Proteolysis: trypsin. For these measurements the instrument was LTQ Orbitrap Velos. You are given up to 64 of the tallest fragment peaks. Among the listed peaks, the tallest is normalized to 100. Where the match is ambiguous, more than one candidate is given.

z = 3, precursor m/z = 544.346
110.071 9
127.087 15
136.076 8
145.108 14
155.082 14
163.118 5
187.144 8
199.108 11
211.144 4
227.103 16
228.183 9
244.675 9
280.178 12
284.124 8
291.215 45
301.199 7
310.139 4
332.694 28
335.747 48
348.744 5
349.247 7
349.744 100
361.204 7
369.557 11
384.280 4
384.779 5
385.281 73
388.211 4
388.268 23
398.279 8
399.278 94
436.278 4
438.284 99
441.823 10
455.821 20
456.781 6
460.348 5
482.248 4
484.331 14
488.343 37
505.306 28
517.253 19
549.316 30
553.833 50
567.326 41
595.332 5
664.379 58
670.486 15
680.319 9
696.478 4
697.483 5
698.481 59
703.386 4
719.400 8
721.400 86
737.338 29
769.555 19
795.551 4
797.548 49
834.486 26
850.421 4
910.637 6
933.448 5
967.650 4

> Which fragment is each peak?
y1 291.215; y2 438.284; y3 567.326; y4 664.379; y4++ 332.694; y5 721.400; y5++ 361.204; y6 834.486; b2 488.343; b2++ 244.675; b4 698.481; b4++ 349.744; b5 797.548; b5++ 399.278; b6 910.637; b6++ 455.821; b7 967.650; b7++ 484.331; y3-H2O 549.316; y5-H2O 703.386; a2 460.348; a4 670.486; a5 769.555; internal-GP-CO 127.087; internal-GP 155.082; internal-PE-CO 199.108; internal-PL 211.144; internal-PE 227.103; internal-GPE 284.124; whole tag 145.108

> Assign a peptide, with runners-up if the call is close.
[iTRAQ4plex]-AK[iTRAQ4plex]PLVLGPEFK[iTRAQ4plex]
Certainty: confident, 99%

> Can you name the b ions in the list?
b2, b4, b5, b6 and b7.